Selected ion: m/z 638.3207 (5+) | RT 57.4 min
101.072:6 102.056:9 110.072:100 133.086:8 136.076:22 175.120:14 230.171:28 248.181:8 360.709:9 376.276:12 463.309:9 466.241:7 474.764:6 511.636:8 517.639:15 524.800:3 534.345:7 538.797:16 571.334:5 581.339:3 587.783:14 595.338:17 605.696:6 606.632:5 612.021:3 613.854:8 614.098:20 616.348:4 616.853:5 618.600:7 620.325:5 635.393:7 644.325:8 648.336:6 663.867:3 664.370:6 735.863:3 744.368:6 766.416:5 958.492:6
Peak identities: imm. Q at 101.072, imm. E at 102.056, imm. H at 110.072, imm. Y at 136.076, whole tag at 230.171, b4-H3PO4 2+ at 360.709, y1 at 376.276, y2 at 463.309, b6-H3PO4 2+ at 474.764, y3 at 534.345, b7-H3PO4 2+ at 538.797, b7 2+ at 587.783, b8-H3PO4 2+ at 595.338, y4 at 635.393, b8 2+ at 644.325, b9-H3PO4 2+ at 663.867, y11 2+ at 744.368, y6 at 958.492
Rank 1: [TMT6plex]-RHNT[Phospho]VEQLHYIPGHHTC[Carbamidomethyl]YTASK[TMT6plex]
Reliability: 99%
Molecular formula: C131[13C]8H214N39[15N]2O41PS
Mass error: +2.6 ppm
Source protein: Protein shisa-6 (Shisa6, Q3UH99)
Residues: 499-520
Taxon: Mus musculus
Observed mass: 3186.567 Da

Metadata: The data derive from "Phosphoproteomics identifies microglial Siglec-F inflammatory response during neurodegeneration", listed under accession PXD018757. Sampled organism(s): Mus musculus. The sample was digested using trypsin. Dissociation method: HCD.